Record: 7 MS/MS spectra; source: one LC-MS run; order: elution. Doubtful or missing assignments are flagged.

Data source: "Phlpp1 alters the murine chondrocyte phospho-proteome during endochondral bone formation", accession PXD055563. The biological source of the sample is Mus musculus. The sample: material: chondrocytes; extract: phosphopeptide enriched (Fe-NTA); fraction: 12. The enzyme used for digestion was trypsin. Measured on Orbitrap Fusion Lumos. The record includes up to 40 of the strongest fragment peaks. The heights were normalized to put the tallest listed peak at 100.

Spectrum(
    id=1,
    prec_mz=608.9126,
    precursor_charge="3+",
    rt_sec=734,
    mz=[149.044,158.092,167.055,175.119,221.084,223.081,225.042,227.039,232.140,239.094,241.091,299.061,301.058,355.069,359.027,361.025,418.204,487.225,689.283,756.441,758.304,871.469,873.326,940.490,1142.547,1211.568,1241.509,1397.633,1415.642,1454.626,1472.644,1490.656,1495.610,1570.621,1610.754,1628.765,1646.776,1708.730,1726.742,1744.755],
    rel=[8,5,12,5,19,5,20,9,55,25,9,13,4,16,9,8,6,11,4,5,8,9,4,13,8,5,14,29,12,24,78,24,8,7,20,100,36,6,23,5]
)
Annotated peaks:
ion	m/z
y1 +R	175.119
y2 +G	232.140
y4 +AD	418.204
b4	756.441
b5 +D	871.469
y1-NH3	158.092
y5-H3PO4	487.225
y7-H3PO4	689.283
b6-H3PO4	940.490
b8-H3PO4	1142.547
b11-H3PO4	1495.610
Ranked matches:
  (+304.21)-AHSRDS(+79.97)SDS(+79.97)ADGR (0.95)
PTMs: a TMTpro tag on the N-terminus, phosphorylation on S6 and phosphorylation on S9
From protein: Cleavage and polyadenylation specificity factor subunit 7 (Cpsf7, Q8BTV2)

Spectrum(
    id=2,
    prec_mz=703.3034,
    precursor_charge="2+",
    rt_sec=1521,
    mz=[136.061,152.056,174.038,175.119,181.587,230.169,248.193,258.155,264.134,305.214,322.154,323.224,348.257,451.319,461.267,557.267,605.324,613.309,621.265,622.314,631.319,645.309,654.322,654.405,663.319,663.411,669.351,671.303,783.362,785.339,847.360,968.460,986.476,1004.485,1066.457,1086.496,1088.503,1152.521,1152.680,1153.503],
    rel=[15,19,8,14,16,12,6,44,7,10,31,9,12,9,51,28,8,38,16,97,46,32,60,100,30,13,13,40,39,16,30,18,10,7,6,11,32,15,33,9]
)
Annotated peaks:
ion	m/z
y1 +R	175.119
y2 +M(+15.99)	322.154
y5 +PSD	621.265
y7 +PE	847.360
b4	785.339
y2-CH4SO	258.155
y5-CH4SO	557.267
y7-CH4SO	783.362
b2-H3PO4	461.267
b7-H3PO4	986.476
prec-CH4SO²⁺	671.303
cleaved tag	305.214
Ranked matches:
  (+304.21)-SS(+79.97)PEPSDM(+15.99)R (0.85)
  (+304.21)-S(+79.97)SPEPSDM(+15.99)R (0.15)
PTMs: a TMTpro tag on the N-terminus, phosphorylation on S2 and oxidation on M8
From protein: Protein prune homolog 2 (Prune2, Q52KR3)

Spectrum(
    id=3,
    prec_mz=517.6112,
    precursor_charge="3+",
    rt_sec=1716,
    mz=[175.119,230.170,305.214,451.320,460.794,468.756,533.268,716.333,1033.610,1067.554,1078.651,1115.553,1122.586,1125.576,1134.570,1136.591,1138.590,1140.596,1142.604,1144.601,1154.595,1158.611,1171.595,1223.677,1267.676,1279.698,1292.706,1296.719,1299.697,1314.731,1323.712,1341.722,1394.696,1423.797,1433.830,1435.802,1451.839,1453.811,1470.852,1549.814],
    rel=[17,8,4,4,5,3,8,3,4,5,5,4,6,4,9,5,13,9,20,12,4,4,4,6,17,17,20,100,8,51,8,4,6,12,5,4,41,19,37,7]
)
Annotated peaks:
ion	m/z
y1 +R	175.119
y5	533.268
y7-H3PO4	716.333
b3-H3PO4²⁺	460.794
b5-H3PO4	1078.651
b5-H2O	1158.611
cleaved tag	305.214
Ranked matches:
  (+304.21)-K(+304.21)NS(+79.97)ASAER (0.90)
PTMs: a TMTpro tag on the N-terminus, a TMTpro tag on K1 and phosphorylation on S3
From protein: RNA-binding protein 15 (Rbm15, Q0VBL3)

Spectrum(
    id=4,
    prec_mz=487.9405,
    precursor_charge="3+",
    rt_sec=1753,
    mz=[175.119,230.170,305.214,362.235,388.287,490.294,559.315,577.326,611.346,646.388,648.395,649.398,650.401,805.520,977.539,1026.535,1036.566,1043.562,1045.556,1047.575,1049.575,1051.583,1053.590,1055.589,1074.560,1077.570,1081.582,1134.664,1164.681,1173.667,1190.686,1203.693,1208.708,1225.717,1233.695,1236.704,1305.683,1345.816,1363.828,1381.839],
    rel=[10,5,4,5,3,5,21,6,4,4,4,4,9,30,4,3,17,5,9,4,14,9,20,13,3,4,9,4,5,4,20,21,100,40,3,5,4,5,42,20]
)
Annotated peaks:
ion	m/z
y1 +R	175.119
y4 +PTK(+304.21)	805.520
b1 +(+304.21)-G	362.235
b2 +Q	490.294
b3-H3PO4	559.315
cleaved tag	305.214
Ranked matches:
  (+304.21)-GQS(+79.97)PTK(+304.21)R (0.90)
PTMs: a TMTpro tag on the N-terminus, phosphorylation on S3 and a TMTpro tag on K6
From protein: E3 ubiquitin-protein ligase RBBP6 (Rbbp6, P97868)

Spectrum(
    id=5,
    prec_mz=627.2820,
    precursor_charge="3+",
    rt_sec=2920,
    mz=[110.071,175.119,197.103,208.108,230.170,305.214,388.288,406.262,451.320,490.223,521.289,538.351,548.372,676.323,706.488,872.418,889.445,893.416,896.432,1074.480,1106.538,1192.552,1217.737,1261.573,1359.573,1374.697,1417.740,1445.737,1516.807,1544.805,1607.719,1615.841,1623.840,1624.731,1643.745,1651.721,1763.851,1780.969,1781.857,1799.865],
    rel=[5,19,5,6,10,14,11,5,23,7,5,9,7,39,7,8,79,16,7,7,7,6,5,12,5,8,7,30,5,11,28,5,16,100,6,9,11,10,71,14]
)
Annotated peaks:
ion	m/z
y1 +R	175.119
y5	676.323
y7 +GR	889.445
y10 +TSD	1192.552
b1 +(+304.21)-T	406.262
b2 +D	521.289
y3-H2O	490.223
y7-NH3	872.418
y9-NH3	1074.480
y11-H3PO4	1261.573
b6-H3PO4	893.416
b8-H3PO4	1106.538
cleaved tag	305.214
Ranked matches:
  (+304.21)-TDS(+79.97)TSDGRPAWM(+15.99)R (0.90)
  (+304.21)-TDST(+79.97)SDGRPAWM(+15.99)R (0.05)
PTMs: a TMTpro tag on the N-terminus, phosphorylation on S3 and oxidation on M12
From protein: Cytoplasmic dynein 1 heavy chain 1 (Dync1h1, Q9JHU4)

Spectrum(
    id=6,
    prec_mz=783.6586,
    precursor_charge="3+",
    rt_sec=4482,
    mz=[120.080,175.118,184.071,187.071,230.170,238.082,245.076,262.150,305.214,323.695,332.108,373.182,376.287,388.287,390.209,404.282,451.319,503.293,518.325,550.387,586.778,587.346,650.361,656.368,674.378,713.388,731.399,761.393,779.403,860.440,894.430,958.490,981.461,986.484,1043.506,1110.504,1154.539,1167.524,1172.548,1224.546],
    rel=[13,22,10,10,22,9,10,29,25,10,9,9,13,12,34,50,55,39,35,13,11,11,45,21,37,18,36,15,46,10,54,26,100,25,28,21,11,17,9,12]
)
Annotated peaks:
ion	m/z
y1 +R	175.118
y2 +S	262.150
y3 +Q	390.209
y4 +L	503.293
y5 +F	650.361
y6 +E	779.403
y7 +D	894.430
y8 +S	981.461
y9 +E	1110.504
y10 +G	1167.524
y11 +G	1224.546
b1 +(+304.21)-V	404.282
b2 +N	518.325
y3-NH3	373.182
y6-H2O	761.393
b3-H3PO4	587.346
b4-H3PO4	674.378
b5-H3PO4	731.399
b6-H3PO4	860.440
a1	376.287
internal-GE	187.071
internal-DE	245.076
internal-ESD	332.108
imm F	120.080
cleaved tag	305.214
Ranked matches:
  (+304.21)-VNS(+79.97)SGES(+79.97)GGESDEFLQSR (0.55)
  (+304.21)-VNSS(+79.97)GES(+79.97)GGESDEFLQSR (0.40)
From protein: Eukaryotic translation initiation factor 5B (Eif5b, Q05D44)

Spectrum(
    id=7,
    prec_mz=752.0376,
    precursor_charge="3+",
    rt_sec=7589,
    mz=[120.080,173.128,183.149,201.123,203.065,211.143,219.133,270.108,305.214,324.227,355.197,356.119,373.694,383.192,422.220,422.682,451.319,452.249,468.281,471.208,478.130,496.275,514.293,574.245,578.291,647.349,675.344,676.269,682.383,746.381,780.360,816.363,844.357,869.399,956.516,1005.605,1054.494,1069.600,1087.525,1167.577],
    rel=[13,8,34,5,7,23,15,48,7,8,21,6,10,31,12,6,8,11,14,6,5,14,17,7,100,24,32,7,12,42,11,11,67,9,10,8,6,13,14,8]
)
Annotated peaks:
ion	m/z
y2 +SI	219.133
y12	1087.525
b1 +(+304.21)-M(+15.99)	452.249
b3 +GS(+79.97)	676.269
b5 +PA	844.357
b7 +PL	1054.494
b8 +L	1167.577
y2-H2O	201.123
y7-H2O	574.245
b3-H3PO4	578.291
b4-H3PO4	675.344
b5-H3PO4	746.381
b5-CH4SO	780.360
b7-H3PO4	956.516
b8-H3PO4	1069.600
a5	816.363
internal-PL-CO	183.149
internal-SD	203.065
internal-PL	211.143
internal-PGD	270.108
internal-PLL	324.227
internal-LPGD	383.192
internal-PGDLL	496.275
cleaved tag	305.214
Ranked matches:
  (+304.21)-M(+15.99)GS(+79.97)PAPLLPGDLLGGGSDSI (0.90)
PTMs: a TMTpro tag on the N-terminus, oxidation on M1 and phosphorylation on S3
From protein: Trinucleotide repeat-containing gene 6B protein (Tnrc6b, Q8BKI2)